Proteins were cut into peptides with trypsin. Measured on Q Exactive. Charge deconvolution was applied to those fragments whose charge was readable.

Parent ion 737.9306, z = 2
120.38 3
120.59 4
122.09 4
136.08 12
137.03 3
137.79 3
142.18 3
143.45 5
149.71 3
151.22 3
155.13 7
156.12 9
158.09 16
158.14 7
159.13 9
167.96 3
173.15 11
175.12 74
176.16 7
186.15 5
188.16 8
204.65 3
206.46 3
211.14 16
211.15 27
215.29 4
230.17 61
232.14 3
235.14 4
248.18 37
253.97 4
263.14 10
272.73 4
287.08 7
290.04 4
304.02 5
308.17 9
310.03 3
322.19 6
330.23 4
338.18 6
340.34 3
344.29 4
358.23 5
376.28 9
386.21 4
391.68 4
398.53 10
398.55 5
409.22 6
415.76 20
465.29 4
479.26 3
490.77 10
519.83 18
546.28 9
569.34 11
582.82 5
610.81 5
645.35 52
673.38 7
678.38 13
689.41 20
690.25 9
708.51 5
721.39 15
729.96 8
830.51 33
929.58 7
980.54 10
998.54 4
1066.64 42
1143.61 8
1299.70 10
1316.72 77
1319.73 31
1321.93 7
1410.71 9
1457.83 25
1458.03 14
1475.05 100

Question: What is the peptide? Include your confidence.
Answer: (+229.16)-QK(+229.16)DVHAYR
Match confidence: 0.98

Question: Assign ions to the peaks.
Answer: 136.08 -> imm. Y, 158.09 -> y1-NH3+, 175.12 -> y1+, 230.17 -> cleaved tag, 308.17 -> int. VHA, 330.23 -> a1+, 338.18 -> y2+, 358.23 -> b1+, 409.22 -> y3+, 465.29 -> b4++, 546.28 -> y4+, 569.34 -> b6++, 645.35 -> y5+, 830.51 -> b3+, 929.58 -> b4+, 1066.64 -> b5+

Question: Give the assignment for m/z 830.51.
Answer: m/z: 830.51 | Ion: b3+ | Description: the first 3 residues (QKD), charge 1+

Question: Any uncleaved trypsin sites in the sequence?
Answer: Count: 1. Location: after K2.

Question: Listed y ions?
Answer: y1, y2, y3, y4 and y5.

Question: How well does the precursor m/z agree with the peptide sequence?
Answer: The theoretical m/z is 737.9302, which gives an error of +0.6 ppm.